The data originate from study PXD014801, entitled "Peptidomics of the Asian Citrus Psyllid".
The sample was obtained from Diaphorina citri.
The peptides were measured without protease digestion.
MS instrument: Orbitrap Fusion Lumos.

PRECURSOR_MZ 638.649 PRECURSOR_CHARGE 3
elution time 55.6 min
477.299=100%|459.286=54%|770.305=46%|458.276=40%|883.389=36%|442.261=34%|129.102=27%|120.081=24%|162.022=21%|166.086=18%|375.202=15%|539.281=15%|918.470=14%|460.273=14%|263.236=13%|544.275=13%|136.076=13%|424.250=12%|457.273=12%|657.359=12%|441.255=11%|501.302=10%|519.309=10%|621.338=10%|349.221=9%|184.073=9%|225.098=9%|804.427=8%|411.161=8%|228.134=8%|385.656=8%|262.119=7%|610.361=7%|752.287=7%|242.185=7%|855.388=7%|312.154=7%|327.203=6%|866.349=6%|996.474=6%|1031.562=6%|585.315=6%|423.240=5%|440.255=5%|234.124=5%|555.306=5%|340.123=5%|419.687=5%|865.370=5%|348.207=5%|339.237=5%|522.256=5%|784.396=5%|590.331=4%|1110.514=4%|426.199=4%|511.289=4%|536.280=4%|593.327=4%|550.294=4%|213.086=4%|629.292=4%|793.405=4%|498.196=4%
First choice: SHDASTNGLINFLKSYF 99%
Mods: none; Elemental formula: C87H128N22O27; Cleavages seen: 12 of 16; From protein: Glucose-6-phosphate isomerase (LOC103514039, A0A1S3DAU5); Position in protein: 544-560; Organism: Diaphorina citri; Neutral mass: 1912.925 Da
Peak labels: [(770.305, "b(8)"), (883.389, "b(9)"), (120.081, "F immonium"), (166.086, "y(1)"), (375.202, "int(INF)"), (918.470, "y(7)"), (544.275, "y(4)"), (136.076, "Y immonium"), (657.359, "y(5)"), (225.098, "b(2)"), (804.427, "y(6)"), (411.161, "b(4)"), (385.656, "b(8)^2+"), (996.474, "b(10)"), (1031.562, "y(8)"), (340.123, "b(3)"), (865.370, "b(9)-H2O"), (784.396, "b(15)-H2O^2+"), (1110.514, "b(11)"), (629.292, "b(12)^2+"), (793.405, "b(15)^2+"), (498.196, "b(5)")]